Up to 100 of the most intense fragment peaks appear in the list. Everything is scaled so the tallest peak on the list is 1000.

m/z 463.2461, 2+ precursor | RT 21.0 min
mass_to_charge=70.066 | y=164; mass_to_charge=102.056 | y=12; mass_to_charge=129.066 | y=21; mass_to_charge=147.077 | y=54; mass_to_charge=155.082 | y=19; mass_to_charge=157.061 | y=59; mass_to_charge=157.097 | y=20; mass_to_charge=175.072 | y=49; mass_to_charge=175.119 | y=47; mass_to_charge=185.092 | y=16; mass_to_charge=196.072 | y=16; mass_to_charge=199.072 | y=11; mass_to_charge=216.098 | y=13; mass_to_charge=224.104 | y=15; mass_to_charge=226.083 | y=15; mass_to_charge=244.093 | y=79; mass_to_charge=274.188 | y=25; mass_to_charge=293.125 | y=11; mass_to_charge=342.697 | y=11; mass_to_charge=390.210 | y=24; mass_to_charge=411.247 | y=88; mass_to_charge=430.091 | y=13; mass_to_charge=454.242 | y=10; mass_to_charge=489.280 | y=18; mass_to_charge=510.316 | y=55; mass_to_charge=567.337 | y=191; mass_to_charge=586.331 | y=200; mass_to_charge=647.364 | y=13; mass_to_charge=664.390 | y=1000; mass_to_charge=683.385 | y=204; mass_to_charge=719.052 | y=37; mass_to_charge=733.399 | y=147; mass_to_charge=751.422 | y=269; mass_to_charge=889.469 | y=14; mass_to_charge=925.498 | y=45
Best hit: SSSPGVHVR (secure, 99%)
Elemental formula: C38H64N14O13
Error: -0.1 ppm
Matched intensity: 72%
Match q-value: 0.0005
Protein match: Tuberin (TSC2, P49815)
Residues: 1095-1103
Protein's organism: Homo sapiens
Observed mass: 924.478 Da
Order not shown by the fragments: none
Labelled peaks:
ion	m/z
y1	175.12
y2	274.19
y3	411.25
y4	510.32
y5	567.34
y6	664.39
y7	751.42
b2	175.07
y6-NH3	647.36
b2-H2O	157.06
b3-H2O	244.09
a2	147.08
precursor-H2O 2+	454.24
internal PG	155.08
internal GV	157.10
internal SP	185.09
immonium P	70.07

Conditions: Taxon: Homo sapiens. Sample conditions: extract: MHC class I immunoprecipitated peptides. Protease: none. MS used: orbitrap.